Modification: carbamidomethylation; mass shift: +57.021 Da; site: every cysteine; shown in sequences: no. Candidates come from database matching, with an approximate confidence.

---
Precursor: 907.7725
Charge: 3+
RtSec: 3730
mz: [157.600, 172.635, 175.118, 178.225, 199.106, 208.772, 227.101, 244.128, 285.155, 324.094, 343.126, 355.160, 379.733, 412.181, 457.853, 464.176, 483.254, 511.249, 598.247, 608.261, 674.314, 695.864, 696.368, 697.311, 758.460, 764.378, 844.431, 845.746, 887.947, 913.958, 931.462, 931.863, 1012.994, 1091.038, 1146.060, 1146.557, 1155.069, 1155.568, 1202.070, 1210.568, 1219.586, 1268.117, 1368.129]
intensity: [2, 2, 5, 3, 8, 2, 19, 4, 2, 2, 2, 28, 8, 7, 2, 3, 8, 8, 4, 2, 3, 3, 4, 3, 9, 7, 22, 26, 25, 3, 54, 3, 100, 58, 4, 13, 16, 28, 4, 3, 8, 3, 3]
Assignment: DAPEQGVYSSPAEAIMAMDRGALSVR (confidence 90%)
Monoisotopic mass: 2720.2898 Da
Precursor mass error: +2.2 ppm
Share of listed intensity explained: 90%
Species: Mycolicibacterium smegmatis
Neutral mass: 2720.296 Da
Annotated peaks:
| m/z | ion |
|---|---|
| 175.118 | y1 |
| 199.106 | internal PE-CO |
| 227.101 | internal PE |
| 285.155 | internal QGV |
| 355.160 | internal PEQ |
| 379.733 | y7²⁺ |
| 412.181 | internal PEQG |
| 511.249 | internal PEQGV |
| 598.247 | b6 |
| 674.314 | internal PEQGVY |
| 695.864 | y13²⁺ |
| 696.368 | y13²⁺ isotope |
| 697.311 | b7 |
| 758.460 | y7 |
| 844.431 | y16²⁺ |
| 845.746 | y24³⁺ |
| 887.947 | y17²⁺ |
| 931.462 | y18²⁺ |
| 1012.994 | y19²⁺ |
| 1091.038 | y21²⁺ |
| 1146.060 | y22-H2O²⁺ |
| 1146.557 | y22-NH3²⁺ |
| 1155.069 | y22²⁺ |
| 1155.568 | y22²⁺ isotope |
| 1219.586 | y23²⁺ |
| 1268.117 | y24²⁺ |

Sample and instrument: The origin of the sample is Mycolicibacterium smegmatis. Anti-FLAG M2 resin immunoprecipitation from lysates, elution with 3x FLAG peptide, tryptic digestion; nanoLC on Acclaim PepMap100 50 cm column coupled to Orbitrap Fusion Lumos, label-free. Sample details: material: cells; genotype: CarD-FLAG; treatment: anhydrotetracycline induction; dose: 1 ng/mL anhydrotetracycline; time: exponential phase (6 h); medium: Middlebrook 7H9 with 0.2% glycerol and 0.05% Tween 80; extract: anti-FLAG immunoprecipitation eluate. Digestion of the proteins employed trypsin. Acquisition: HCD on Orbitrap Fusion Lumos.